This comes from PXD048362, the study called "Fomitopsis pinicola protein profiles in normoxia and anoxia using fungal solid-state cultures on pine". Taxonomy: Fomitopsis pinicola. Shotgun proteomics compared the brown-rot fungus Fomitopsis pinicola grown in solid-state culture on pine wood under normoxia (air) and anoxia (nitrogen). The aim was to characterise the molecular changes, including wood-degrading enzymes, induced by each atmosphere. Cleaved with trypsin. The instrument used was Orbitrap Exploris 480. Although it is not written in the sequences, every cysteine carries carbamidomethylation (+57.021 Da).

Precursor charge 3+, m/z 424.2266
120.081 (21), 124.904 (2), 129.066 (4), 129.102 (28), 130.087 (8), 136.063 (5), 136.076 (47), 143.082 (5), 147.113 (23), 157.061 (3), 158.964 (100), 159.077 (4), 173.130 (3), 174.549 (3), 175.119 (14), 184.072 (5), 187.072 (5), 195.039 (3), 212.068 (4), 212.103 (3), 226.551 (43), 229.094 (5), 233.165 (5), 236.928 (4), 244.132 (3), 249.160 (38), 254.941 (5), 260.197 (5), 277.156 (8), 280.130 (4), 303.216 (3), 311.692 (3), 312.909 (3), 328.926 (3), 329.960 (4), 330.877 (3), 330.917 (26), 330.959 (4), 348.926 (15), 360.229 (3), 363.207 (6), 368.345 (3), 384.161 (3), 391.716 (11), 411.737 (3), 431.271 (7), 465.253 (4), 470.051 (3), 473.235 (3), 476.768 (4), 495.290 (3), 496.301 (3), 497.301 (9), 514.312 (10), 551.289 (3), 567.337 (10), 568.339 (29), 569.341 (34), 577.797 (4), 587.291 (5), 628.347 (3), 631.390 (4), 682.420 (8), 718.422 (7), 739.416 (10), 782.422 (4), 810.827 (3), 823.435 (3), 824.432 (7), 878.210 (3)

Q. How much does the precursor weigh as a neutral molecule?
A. 1269.658 Da, from (m/z − 1.00728) × 3.

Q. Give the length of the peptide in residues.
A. A total of 11 residues.

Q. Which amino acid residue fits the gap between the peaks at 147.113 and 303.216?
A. The residue mass of arginine (R) is 156.101, which matches the gap of 156.103.

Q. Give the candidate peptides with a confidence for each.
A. {"NNLFGPNPNRK": "99%"}

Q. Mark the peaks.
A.
y1 147.113
y2 303.216
y4 514.312
y5 628.347
y6²⁺ 363.207
y7 782.422
y7²⁺ 391.716
y8²⁺ 465.253
b2 229.094
y1-H2O 129.102
y1-NH3 130.087
y4-H2O 496.301
b2-NH3 212.068
Imm-F 120.081

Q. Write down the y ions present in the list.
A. y1, y2, y4, y5, y6, y7 and y8.

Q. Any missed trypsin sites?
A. 1, namely after R10.

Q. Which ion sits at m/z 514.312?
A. The peak at m/z 514.312 comes from y4, that is, the last 4 residues (PNRK), charge 1+.